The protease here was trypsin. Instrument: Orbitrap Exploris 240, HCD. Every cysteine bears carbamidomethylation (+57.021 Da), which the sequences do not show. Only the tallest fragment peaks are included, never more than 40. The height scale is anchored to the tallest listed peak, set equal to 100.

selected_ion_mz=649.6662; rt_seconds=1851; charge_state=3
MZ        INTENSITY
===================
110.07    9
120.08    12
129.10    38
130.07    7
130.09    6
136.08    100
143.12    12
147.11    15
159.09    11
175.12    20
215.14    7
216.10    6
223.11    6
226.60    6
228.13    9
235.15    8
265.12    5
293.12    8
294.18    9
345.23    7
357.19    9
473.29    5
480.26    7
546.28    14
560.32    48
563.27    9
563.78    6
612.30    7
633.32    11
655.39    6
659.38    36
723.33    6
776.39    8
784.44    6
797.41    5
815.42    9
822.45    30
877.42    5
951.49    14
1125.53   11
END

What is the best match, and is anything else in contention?
1. THHAVLSSYEYVSQGLR (prob. 99%)

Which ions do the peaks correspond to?
Imm-H 110.07 | Imm-Y 136.08 | y1 175.12 | SQ internal 216.10 | YE-CO internal 265.12 | YE internal 293.12 | y3 345.23 | y4 473.29 | b5 546.28 | y5 560.32 | b10(2+) 563.27 | y6 659.38 | b8-H2O 815.42 | y7 822.45 | y8 951.49 | b10 1125.53

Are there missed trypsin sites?
There are none.

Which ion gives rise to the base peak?
m/z: 136.08 | Ion: Imm-Y | Description: the immonium ion of tyrosine